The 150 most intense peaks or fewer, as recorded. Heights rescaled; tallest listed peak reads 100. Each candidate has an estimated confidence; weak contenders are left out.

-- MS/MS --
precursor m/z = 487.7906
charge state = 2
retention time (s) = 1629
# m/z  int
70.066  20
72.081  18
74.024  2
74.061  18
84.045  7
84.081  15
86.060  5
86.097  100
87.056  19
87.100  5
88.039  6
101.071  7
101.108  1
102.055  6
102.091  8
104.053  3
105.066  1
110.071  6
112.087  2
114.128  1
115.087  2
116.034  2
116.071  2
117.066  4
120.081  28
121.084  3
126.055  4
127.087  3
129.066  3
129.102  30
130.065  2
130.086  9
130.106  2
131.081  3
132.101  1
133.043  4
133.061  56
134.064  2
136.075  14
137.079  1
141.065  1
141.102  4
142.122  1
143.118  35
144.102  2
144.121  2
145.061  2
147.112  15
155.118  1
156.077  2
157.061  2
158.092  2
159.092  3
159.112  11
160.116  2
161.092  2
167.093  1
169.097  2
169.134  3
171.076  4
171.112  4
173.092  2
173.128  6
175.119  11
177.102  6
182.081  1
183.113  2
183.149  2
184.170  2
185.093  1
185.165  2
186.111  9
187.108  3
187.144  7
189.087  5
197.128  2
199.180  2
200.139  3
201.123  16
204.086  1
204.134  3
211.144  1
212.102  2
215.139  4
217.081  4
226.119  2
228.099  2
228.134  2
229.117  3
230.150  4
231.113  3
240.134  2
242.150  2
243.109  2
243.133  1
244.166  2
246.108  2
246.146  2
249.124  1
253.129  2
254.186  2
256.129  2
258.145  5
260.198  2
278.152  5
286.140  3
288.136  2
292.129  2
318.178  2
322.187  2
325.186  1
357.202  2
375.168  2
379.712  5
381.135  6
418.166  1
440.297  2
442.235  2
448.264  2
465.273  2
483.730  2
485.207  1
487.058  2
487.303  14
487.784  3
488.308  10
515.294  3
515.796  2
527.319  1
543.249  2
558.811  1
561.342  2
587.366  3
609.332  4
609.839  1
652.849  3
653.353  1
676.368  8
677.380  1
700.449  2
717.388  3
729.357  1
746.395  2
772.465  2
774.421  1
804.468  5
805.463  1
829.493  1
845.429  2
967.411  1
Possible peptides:
1. (+57.02)-LKDLGIMK (confidence 0.75)
Fragment annotation: 147.11 y1, 278.15 y2, 448.26 y4, 561.34 y5, 676.37 y6, 804.47 y7, 171.11 b1, 527.32 b4, 129.10 y1-H2O, 130.09 y1-NH3, 143.12 a1, 487.78 precursor++, 286.14 internal DLG, 84.08 Imm-K-NH3, 86.10 Imm-L/I, 88.04 Imm-D, 101.11 Imm-K, 104.05 Imm-M, 87.10 Imm-L/I M+1, 130.11 y1-H2O M+1, 144.12 a1 M+1

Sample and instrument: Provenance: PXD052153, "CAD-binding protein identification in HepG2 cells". Source organism: Homo sapiens. Anti-FLAG M2 agarose pull-down of FLAG-CAD from HepG2 cells, washed in ammonium bicarbonate, on-bead DTT/IAA reduction-alkylation and trypsin digestion, C18 cleanup; LC-MS/MS on Q Exactive. The sample was digested using trypsin. Instrument: Q Exactive (fragmentation by HCD).